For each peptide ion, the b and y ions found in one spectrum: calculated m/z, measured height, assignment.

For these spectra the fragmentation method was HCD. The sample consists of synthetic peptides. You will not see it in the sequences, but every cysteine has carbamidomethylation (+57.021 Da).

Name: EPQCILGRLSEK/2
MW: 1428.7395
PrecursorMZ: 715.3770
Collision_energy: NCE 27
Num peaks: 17
147.11 23 y1
276.16 14 y2
363.19 16 y3
476.27 9 y4
538.30 13 y9²⁺
602.33 24 y10²⁺
628.28 3 b5
632.37 5 y5
650.86 100 y11²⁺
689.39 48 y6
741.36 3 b6
802.48 50 y7
915.56 23 y8
1075.59 29 y9
1154.60 10 b10
1203.65 10 y10
1283.64 19 b11

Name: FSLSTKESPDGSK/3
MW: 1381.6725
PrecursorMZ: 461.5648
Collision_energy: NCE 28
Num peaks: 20
147.11 9 y1
234.14 2 y2
235.11 21 b2
252.13 5 y5²⁺
291.17 12 y3
406.19 2 y4
424.21 7 y8²⁺
435.22 2 b4
474.74 10 y9²⁺
503.25 9 y5
518.25 50 y10²⁺
574.79 78 y11²⁺
590.28 11 y6
618.31 100 y12²⁺
664.37 2 b6
719.32 12 y7
793.41 2 b7
847.42 4 y8
948.46 2 y9
1035.50 4 y10

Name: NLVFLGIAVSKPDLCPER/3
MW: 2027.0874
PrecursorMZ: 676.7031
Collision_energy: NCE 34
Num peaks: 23
175.12 23 y1
228.13 63 b2
327.20 42 b3
401.21 11 y3
443.71 6 y7²⁺
507.76 5 y8²⁺
551.27 6 y9²⁺
561.24 6 y4
600.81 9 y10²⁺
636.32 18 y11²⁺
674.33 38 y5
692.87 7 y12²⁺
721.38 38 y13²⁺
777.92 28 y14²⁺
789.36 4 y6
851.45 34 y15²⁺
886.41 100 y7
900.99 31 y16²⁺
1014.50 17 y8
1101.54 55 y9
1200.60 27 y10
1271.64 32 y11
1441.75 10 y13

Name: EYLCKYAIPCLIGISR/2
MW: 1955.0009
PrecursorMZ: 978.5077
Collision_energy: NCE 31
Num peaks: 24
175.12 4 y1
262.15 4 y2
293.11 17 b2
406.20 10 b3
432.26 8 y4
545.34 3 y5
566.23 12 b4
658.42 2 y6
694.32 3 b5
695.90 5 y12²⁺
775.91 7 y13²⁺
818.46 2 y7
832.45 5 y14²⁺
857.39 13 b6
913.99 2 y15²⁺
915.51 100 y8
928.42 15 b7
1028.59 22 y9
1041.51 12 b8
1099.63 33 y10
1138.56 1 b9
1262.69 35 y11
1390.79 10 y12
1550.82 4 y13

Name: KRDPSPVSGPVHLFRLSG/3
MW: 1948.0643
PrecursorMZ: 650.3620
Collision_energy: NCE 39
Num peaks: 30
163.07 9 y2
249.15 6 b4²⁺
285.20 10 b2
292.66 5 b5²⁺
341.19 37 b6²⁺
390.72 5 b7²⁺
400.23 58 b3
415.24 55 y7²⁺
432.26 12 y4
434.24 4 b8²⁺
462.75 10 b9²⁺
497.28 8 b4
511.27 9 b10²⁺
541.81 5 y10²⁺
579.32 72 y5
584.32 19 b5
585.32 11 y11²⁺
629.34 8 b12²⁺
681.37 4 b6
683.39 7 y13²⁺
692.41 100 y6
780.44 10 b7
829.47 88 y7
867.47 5 b8
924.49 33 b9
928.54 21 y8
1025.59 16 y9
1082.61 15 y10
1120.61 8 b11
1169.64 30 y11